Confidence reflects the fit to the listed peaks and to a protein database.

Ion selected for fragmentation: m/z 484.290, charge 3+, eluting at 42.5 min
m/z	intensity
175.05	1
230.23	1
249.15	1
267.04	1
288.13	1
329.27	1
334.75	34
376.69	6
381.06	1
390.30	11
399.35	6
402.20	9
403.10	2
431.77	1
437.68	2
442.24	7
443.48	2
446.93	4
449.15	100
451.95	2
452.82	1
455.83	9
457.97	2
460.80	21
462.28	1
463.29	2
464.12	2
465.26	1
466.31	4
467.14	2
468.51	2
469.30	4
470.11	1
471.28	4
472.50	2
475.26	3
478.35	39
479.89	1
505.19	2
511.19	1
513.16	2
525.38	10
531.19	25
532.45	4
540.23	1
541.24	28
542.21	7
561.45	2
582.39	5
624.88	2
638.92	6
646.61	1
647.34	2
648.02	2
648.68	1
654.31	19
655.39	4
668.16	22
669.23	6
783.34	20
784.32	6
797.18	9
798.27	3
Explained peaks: 402.20 is y3 | 531.19 is y4 | 668.16 is y5 | 334.75 is y5²⁺ | 797.18 is y6 | 455.83 is y7²⁺ | 442.24 is b2 | 541.24 is b3 | 654.31 is b4 | 783.34 is b5 | 460.80 is b6²⁺ | 525.38 is b7²⁺ | 582.39 is b8²⁺ | 638.92 is b9²⁺ | 390.30 is y6-H2O²⁺ | 478.35 is p-H2O³⁺ | 403.10 is y3 iso1 | 542.21 is b3 iso1 | 655.39 is b4 iso1 | 669.23 is y5 iso1 | 784.32 is b5 iso1 | 798.27 is y6 iso1
Best match: [TMT6plex]-VLVIEHENLR
Chance of being right: 99%
Chemical formula: C62[13C]4H112N17[15N]O18; Calculated monoisotopic mass: 1449.8507 Da; Backbone bonds with an ion: 8 of 9; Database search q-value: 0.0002; Protein match: GRIP and coiled-coil domain-containing protein 2 (Gcc2, Q8CHG3); Observed mass: 1449.848 Da; Order taken from the database: V1-L2

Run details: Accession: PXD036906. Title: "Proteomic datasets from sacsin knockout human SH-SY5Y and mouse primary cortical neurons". Sampled organism(s): Mus musculus. The proteins had been digested by trypsin. MS2 fragmentation method: CID. Fragment m/z values are accurate only to about 0.5.